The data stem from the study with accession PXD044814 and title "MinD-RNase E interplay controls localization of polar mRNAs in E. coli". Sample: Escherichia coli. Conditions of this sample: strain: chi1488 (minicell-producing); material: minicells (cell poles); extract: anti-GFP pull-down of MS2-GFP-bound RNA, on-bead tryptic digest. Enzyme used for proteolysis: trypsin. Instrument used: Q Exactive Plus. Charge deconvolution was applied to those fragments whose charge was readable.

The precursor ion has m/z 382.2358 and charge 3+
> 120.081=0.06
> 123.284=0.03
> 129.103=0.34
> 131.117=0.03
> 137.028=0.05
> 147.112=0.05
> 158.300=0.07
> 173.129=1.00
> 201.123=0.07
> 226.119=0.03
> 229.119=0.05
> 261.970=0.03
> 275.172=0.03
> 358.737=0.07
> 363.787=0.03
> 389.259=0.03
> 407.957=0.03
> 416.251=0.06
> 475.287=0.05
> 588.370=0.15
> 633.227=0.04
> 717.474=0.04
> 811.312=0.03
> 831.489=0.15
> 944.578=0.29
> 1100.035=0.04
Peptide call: SIIDKLSLAGK, probability 99%
Mods: none | Chemical formula: C51H93N13O16 | Calculated monoisotopic mass: 1143.6863 Da | Precursor error: -0.7 ppm | Backbone bonds with an ion: 7 of 10 | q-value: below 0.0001 | Protein match: Bacterial non-heme ferritin (ftnA, P0A9A0) | Location: 136-146 | Species: Escherichia coli | Precursor neutral mass: 1143.686 Da | Order not shown by the fragments: S1-I2, S7-L8, A9-G10
Fragment matches: 129.103: y1-H2O, 147.112: y1, 173.129: a2, 201.123: b2, 229.119: internal ID, 275.172: y3, 358.737: y7²⁺, 416.251: y8²⁺, 475.287: y5, 588.370: y6, 831.489: y8, 944.578: y9